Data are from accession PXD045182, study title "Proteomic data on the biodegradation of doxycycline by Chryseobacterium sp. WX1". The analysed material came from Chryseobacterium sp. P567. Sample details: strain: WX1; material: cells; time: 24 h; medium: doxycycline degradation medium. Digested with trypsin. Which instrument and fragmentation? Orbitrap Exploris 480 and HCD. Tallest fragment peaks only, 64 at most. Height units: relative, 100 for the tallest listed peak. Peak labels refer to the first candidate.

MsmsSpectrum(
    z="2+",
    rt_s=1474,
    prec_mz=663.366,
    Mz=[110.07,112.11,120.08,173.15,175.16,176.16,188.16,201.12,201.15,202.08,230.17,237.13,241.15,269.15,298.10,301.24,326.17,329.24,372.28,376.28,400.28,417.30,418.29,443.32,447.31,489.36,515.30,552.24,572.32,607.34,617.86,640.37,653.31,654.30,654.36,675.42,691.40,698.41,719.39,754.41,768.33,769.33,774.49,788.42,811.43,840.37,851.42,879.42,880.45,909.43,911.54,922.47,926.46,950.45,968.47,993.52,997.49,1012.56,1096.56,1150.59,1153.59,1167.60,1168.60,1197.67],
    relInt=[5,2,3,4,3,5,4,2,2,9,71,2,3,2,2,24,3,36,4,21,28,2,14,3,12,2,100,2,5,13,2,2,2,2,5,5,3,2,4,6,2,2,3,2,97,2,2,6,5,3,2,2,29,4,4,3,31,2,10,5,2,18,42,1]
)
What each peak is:
y1 +K(tmt): 376.28
y2 +A: 447.31
y3 +C(cam): 607.34
y4 +F: 754.41
y5 +G: 811.43
y6 +N(deam): 926.46
y7 +A: 997.49
b1 +(tmt)-V: 329.24
b2 +A: 400.28
b3 +N(deam): 515.30
b4 +G: 572.32
b5 +F: 719.39
b6 +C(cam): 879.42
b7 +A: 950.45
y6-NH3: 909.43
a1: 301.24
a2: 372.28
a5: 691.40
a6: 851.42
a7: 922.47
parent-H2O(2+): 654.36
immonium F: 120.08
intact tag: 230.17
Rank 1: (tmt)-VAN(deam)GFC(cam)AK(tmt)
Confidence in the match: 0.99
Chemical formula: C53[13C]8H98N12[15N]2O16S
Calculated monoisotopic mass: 1324.7215 Da
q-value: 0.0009
From protein: T9SS type B sorting domain-containing protein (EU348_08515, A0A411DLG8)
Location: 455-462
Order not fixed by the main ion series: none